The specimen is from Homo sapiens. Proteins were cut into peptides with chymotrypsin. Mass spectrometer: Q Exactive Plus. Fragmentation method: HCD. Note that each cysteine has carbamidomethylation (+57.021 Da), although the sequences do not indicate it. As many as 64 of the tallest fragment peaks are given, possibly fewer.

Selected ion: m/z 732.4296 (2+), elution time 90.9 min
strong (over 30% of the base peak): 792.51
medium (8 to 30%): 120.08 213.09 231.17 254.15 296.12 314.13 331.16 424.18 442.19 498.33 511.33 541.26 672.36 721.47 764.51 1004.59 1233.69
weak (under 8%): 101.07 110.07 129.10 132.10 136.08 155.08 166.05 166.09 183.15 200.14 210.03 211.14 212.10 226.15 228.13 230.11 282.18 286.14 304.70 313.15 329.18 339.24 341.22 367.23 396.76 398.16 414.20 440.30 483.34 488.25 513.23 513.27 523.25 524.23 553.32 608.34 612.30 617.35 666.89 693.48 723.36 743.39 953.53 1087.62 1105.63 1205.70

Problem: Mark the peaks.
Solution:
m/z 132.10: y1 +L
m/z 231.17: y2 +V
m/z 672.36: y6
m/z 743.39: y7 +A
m/z 953.53: y9 +PL
m/z 440.30: b4
m/z 511.33: b5 +A
m/z 721.47: b7 +PL
m/z 792.51: b8 +A
m/z 396.76: b8^2
m/z 1004.59: b10 +PD
m/z 1105.63: b11 +T
m/z 553.32: b11^2
m/z 1233.69: b12 +Q
m/z 617.35: b12^2
m/z 666.89: b13^2 +V
m/z 341.22: y3-H2O
m/z 1087.62: b11-H2O
m/z 608.34: b12-H2O^2
m/z 483.34: a5
m/z 693.48: a7
m/z 764.51: a8
m/z 1205.70: a12
m/z 183.15: int. PL-CO
m/z 200.14: int. QV-CO
m/z 211.14: int. PL
m/z 212.10: int. TQ-H2O
m/z 213.09: int. PD
m/z 228.13: int. QV
m/z 230.11: int. TQ
m/z 282.18: int. APL
m/z 296.12: int. PDT-H2O
m/z 314.13: int. PDT
m/z 329.18: int. TQV
m/z 442.19: int. PDTQ
m/z 541.26: int. PDTQV
m/z 101.07: imm. Q

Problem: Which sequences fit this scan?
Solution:
1. ARLVAPLAPDTQVL	99%

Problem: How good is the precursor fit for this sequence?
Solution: By calculation the m/z is 732.4327, which means an error of -4.2 ppm.

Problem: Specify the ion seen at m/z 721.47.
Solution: Assignment for m/z 721.47: b7, i.e. the first 7 residues (ARLVAPL), charge 1+.